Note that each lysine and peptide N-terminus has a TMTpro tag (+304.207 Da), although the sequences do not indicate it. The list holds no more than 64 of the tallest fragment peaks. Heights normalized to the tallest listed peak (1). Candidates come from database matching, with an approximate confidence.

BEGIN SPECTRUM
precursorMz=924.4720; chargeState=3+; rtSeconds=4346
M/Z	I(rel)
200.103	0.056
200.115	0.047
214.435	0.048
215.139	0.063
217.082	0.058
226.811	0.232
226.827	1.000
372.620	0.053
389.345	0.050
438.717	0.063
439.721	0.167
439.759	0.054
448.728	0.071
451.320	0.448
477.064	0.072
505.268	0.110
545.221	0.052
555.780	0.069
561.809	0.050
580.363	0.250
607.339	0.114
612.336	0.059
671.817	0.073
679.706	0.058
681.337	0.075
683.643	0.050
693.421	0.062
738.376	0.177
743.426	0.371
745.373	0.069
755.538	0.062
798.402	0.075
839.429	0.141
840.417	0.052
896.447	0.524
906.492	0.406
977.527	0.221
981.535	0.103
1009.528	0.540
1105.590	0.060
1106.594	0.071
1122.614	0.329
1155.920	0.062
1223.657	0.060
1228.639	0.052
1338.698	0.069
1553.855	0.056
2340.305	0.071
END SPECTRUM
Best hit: TNSMTGIITDQEAQAYYEK (confidence 0.99)
Monoisotopic mass: 2770.3981 Da | Bonds covered: 14 of 18 | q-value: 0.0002 | Protein match: Uncharacterized protein (Bd1543, Q6MMT0) | Order not shown by the fragments: T1-S3, Q11-A13
Peak labels: 200.103 -> int. AQ; 215.139 -> int. IT; 217.082 -> int. TD; 451.320 -> y1+; 580.363 -> y2+; 607.339 -> b3+; 738.376 -> b4+; 743.426 -> y3+; 839.429 -> b5+; 896.447 -> b6+; 906.492 -> y4+; 977.527 -> y5+; 981.535 -> a7+; 1009.528 -> b7+; 1105.590 -> y6+; 1106.594 -> y6+ M+1; 1122.614 -> b8+; 1223.657 -> b9+; 1338.698 -> b10+

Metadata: Organism: Bdellovibrio bacteriovorus HD100. Sample conditions: strain: HD100 and K-12 MG1655; material: cell pellet; genotype: wild type; medium: Ca/HEPES buffer. Peptides were produced with trypsin as the protease. The mass spectrometer used for acquisition was Orbitrap Fusion Lumos.